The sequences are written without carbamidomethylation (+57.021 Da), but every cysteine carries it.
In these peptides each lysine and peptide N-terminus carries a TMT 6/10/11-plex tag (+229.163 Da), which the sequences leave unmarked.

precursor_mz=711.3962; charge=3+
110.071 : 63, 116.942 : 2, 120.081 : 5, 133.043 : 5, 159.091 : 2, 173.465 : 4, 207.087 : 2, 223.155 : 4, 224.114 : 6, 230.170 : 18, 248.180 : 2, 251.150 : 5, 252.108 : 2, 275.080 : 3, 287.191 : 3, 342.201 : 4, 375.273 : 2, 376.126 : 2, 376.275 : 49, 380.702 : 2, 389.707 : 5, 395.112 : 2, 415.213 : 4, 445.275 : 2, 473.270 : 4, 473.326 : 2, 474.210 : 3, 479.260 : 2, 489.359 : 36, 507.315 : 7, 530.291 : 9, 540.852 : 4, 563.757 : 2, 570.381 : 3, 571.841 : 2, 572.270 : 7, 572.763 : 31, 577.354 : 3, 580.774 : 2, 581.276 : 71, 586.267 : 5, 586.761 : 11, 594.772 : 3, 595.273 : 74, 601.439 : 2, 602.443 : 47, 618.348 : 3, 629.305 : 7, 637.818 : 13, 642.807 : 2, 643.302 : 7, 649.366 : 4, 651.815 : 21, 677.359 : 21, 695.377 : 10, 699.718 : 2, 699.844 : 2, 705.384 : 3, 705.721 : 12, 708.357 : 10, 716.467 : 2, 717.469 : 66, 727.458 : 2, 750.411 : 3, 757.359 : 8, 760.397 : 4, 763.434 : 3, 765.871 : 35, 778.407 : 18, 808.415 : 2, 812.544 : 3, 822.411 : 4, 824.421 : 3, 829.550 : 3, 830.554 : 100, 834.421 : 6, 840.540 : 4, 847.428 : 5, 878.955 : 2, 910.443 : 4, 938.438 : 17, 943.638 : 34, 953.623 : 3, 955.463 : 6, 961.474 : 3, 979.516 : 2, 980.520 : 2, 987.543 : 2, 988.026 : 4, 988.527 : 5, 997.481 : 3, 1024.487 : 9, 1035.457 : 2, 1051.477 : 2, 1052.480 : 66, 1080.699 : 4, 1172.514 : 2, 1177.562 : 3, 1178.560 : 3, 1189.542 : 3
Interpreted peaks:
* 376.275 = y_1
* 489.359 = y_2
* 602.443 = y_3
* 717.469 = y_4
* 830.554 = y_5
* 943.638 = y_6
* 1080.699 = y_7
* 540.852 = y_7++
* 287.191 = b_1
* 473.270 = b_2
* 530.291 = b_3
* 677.359 = b_4
* 778.407 = b_5
* 938.438 = b_6
* 1052.480 = b_7
* 1189.542 = b_8
* 595.273 = b_8++
* 651.815 = b_9++
* 708.357 = b_10++
* 765.871 = b_11++
* 822.411 = b_12++
* 878.955 = b_13++
* 812.544 = y_5-H2O
* 760.397 = b_5-H2O
* 1035.457 = b_7-NH3
* 1172.514 = b_8-NH3
* 586.267 = b_8-H2O++
* 586.761 = b_8-NH3++
* 642.807 = b_9-H2O++
* 643.302 = b_9-NH3++
* 699.844 = b_10-NH3++
* 757.359 = b_11-NH3++
* 445.275 = a_2
* 649.366 = a_4
* 750.411 = a_5
* 910.443 = a_6
* 1024.487 = a_7
* 705.384 = prec-H2O+++
* 705.721 = prec-NH3+++
* 223.155 = int(HL-CO)
* 224.114 = int(NH-CO)
* 251.150 = int(HL)
* 252.108 = int(NH)
* 275.080 = int(CN)
* 342.201 = int(LLD)
* 376.126 = int(TCN)
* 479.260 = int(HLLD)
* 110.071 = imm H
* 120.081 = imm F
* 133.043 = imm C(cam)
* 159.091 = imm W
* 230.170 = tag ion
Candidate peptides:
- GWGFTCNHLLDLLK | very high, 99%
Modifications: only the fixed ones
Molecular formula: C93[13C]8H156N22[15N]2O24S
Calculated monoisotopic mass: 2131.1654 Da
Share of listed intensity explained: 76%
Cleavages seen: 13 of 13
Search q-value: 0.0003
Protein's organism: Chaetomium thermophilum
Precursor neutral mass: 2131.167 Da
Residues the ladder does not order: none

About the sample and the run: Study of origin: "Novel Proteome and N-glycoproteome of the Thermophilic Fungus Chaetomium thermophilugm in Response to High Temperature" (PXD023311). Organism(s): Thermochaetoides thermophila. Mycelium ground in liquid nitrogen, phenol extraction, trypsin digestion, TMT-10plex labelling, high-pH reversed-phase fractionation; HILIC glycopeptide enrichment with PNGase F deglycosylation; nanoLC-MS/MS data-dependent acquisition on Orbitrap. Recorded for this sample: strain: CGMCC 3.17990; material: mycelium; medium: CCM medium; time: 3 days growth; temperature: 30, 50 and 55 °C mixed in one TMT set; fraction: 8. Proteins were subjected to digestion with trypsin. Spectra were acquired by HCD fragmentation; the instrument was Q Exactive Plus.